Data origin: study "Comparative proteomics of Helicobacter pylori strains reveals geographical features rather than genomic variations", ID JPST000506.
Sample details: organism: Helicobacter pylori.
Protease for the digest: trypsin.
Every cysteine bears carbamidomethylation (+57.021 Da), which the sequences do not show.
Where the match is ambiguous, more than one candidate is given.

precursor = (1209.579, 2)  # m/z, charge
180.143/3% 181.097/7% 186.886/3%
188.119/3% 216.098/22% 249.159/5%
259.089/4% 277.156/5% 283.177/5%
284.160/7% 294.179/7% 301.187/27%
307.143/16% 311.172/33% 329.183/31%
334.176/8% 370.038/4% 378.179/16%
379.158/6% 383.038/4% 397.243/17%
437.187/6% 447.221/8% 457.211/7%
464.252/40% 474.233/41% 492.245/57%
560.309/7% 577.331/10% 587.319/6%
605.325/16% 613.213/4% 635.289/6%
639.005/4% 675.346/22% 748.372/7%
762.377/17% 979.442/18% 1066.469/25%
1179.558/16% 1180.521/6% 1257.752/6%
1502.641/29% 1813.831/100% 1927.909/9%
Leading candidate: SAGIYIPTICYLSGCSPTVACK
Probability: 0.99
PTMs: only the fixed ones
Chemical formula: C105H168N26O33S3
Order not shown by the fragments: S1-G3, P7-I9, C10-Y11, G14-C15, P17-V19, C21-K22
Assignments:
mz,ion
307.143,y2
378.179,y3
675.346,y6
762.377,y7
979.442,y9
1066.469,y10
1179.558,y11
1502.641,y13
1813.831,y16
216.098,b3
329.183,b4
492.245,b5
605.325,b6
311.172,b4-H2O
474.233,b5-H2O
587.319,b6-H2O
301.187,a4
464.252,a5
577.331,a6
249.159,int IY-CO
277.156,int IY
334.176,int GIY
437.187,int ICY
635.289,int PTICY
748.372,int PTICYL